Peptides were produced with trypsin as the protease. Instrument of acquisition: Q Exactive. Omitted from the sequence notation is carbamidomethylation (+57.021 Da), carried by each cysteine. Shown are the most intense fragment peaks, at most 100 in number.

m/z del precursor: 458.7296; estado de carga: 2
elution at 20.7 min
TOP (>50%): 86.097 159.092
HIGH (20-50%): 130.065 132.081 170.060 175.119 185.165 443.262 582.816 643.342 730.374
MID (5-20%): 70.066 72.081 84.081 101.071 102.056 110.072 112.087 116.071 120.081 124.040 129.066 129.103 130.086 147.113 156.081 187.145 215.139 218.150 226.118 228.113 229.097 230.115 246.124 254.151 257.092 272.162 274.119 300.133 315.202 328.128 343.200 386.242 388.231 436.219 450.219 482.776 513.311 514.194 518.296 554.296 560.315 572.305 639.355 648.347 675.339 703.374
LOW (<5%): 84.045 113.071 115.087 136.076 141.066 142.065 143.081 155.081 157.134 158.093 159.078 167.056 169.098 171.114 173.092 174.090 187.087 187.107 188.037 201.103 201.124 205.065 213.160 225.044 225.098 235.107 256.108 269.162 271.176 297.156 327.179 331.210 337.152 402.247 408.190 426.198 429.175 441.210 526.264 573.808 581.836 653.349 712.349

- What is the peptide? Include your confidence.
  - WSAEGPAAK (0.99)

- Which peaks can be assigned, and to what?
  imm(P) = 70.066 | imm(E-H2O) = 84.045 | imm(K-NH3) = 84.081 | imm(E) = 102.056 | y1-H2O = 129.103 | y1-NH3 = 130.086 | y1 = 147.113 | imm(W) = 159.092 | y2-NH3 = 201.124 | y2 = 218.150 | int GPA = 226.118 | a2 = 246.124 | b2-H2O = 256.108 | y3-H2O = 271.176 | y3-NH3 = 272.162 | b2 = 274.119 | int GPAA = 297.156 | y4 = 386.242 | y5 = 443.262 | p-NH3++ = 450.219 | y6-H2O = 554.296 | y6 = 572.305 | y7 = 643.342 | y8 = 730.374